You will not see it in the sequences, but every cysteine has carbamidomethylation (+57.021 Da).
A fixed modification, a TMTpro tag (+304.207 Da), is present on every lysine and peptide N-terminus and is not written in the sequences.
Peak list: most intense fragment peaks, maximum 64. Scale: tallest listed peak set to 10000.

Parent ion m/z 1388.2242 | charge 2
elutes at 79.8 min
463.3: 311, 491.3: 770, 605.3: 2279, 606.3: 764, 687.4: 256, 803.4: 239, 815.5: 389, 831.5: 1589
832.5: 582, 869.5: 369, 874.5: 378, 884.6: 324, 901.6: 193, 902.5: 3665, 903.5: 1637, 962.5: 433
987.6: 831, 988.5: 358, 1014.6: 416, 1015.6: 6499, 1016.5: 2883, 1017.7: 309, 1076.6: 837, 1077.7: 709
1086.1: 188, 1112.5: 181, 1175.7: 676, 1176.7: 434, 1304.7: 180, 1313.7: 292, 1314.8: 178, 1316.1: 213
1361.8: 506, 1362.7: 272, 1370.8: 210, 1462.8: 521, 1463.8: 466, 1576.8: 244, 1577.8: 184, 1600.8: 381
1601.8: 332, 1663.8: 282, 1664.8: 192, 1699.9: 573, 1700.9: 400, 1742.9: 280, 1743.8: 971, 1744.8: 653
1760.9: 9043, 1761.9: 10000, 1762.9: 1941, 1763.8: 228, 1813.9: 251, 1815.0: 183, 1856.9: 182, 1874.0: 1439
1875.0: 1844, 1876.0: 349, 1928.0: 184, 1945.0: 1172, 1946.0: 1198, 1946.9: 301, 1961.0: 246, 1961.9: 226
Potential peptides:
- WNPEALPSNTGEVNFQSGIIAAR - high, 99%
Modified residues: only the fixed ones
Elemental formula: C117[13C]7H192N32[15N]2O38
Backbone bonds with an ion: 15 of 22
Organism: Homo sapiens
Residues the ladder does not order: P3-E4, S17-R23
What each peak is: 687.4 -> y7, 815.5 -> y8, 962.5 -> y9, 1076.6 -> y10, 1175.7 -> y11, 1304.7 -> y12, 1361.8 -> y13, 1462.8 -> y14, 1576.8 -> y15, 1663.8 -> y16, 1760.9 -> y17, 1874.0 -> y18, 1945.0 -> y19, 491.3 -> b1, 605.3 -> b2, 831.5 -> b4, 902.5 -> b5, 1015.6 -> b6, 1313.7 -> b9, 1600.8 -> b12, 1699.9 -> b13, 1813.9 -> b14, 1961.0 -> b15, 1742.9 -> y17-H2O, 1743.8 -> y17-NH3, 1856.9 -> y18-NH3, 1928.0 -> y19-NH3, 884.6 -> b5-H2O, 463.3 -> a1, 803.4 -> a4, 874.5 -> a5, 987.6 -> a6, 606.3 -> b2 M+1, 903.5 -> b5 M+1, 1016.5 -> b6 M+1, 1077.7 -> y10 M+1, 1176.7 -> y11 M+1, 1314.8 -> b9 M+1, 1362.7 -> y13 M+1, 1463.8 -> y14 M+1, 1577.8 -> y15 M+1, 1601.8 -> b12 M+1, 1664.8 -> y16 M+1, 1700.9 -> b13 M+1, 1744.8 -> y17-NH3 M+1, 1761.9 -> y17 M+1, 1815.0 -> b14 M+1, 1875.0 -> y18 M+1, 1946.0 -> y19 M+1, 1961.9 -> b15 M+1

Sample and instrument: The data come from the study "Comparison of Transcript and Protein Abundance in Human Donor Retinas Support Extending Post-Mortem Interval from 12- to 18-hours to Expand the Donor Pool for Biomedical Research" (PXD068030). Material from Homo sapiens was analysed. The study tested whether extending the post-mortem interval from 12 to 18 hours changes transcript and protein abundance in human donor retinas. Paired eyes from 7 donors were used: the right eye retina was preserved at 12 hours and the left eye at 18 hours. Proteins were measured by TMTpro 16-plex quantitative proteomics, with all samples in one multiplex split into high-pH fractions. Experimental condition: material: retina (macular punch inferior to fovea); mixed in multiplex: post-mortem interval 12 h and 18 h, 7 donors; fraction: high pH fraction 27% acetonitrile. Digestion enzyme: trypsin. The peptide ions were fragmented by CID; the mass spectrometer was Orbitrap Eclipse. Fragment masses are of low resolution, good to about 0.5 m/z.